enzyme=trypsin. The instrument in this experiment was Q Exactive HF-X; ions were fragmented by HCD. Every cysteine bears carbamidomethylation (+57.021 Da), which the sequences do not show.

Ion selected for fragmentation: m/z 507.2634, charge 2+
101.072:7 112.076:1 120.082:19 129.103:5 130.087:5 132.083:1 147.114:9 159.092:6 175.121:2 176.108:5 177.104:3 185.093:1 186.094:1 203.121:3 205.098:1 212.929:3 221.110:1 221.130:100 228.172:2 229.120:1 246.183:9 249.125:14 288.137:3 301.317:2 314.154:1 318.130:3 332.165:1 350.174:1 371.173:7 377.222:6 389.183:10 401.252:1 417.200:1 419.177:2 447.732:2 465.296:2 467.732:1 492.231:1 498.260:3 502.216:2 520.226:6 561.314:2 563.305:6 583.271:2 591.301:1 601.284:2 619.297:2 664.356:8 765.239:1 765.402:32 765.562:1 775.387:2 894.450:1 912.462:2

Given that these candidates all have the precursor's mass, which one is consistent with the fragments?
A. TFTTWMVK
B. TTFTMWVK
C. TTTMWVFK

Best fit: A
Compare the matched b and y ions: 9 for A, 6 for B and 2 for C.

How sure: 0.99
Fragment annotation: 221.13 -> a2, 765.40 -> y6, 120.08 -> immonium F, 249.13 -> b2, 389.18 -> int(TTW), 147.11 -> y1, 246.18 -> y2, 664.36 -> y5, 371.17 -> int(TTW-H2O), 377.22 -> y3, 563.31 -> y4, 159.09 -> immonium W, 520.23 -> int(TTWM), 130.09 -> y1-NH3, 129.10 -> y1-H2O, 288.14 -> int(TW), 498.26 -> p-H2O(2+), 318.13 -> int(WM), 619.30 -> b5-H2O, 912.46 -> y7, 447.73 -> y7-H2O(2+), 419.18 -> int(TWM), 228.17 -> y2-H2O, 350.17 -> b3, 417.20 -> int(WMV), 332.17 -> b3-H2O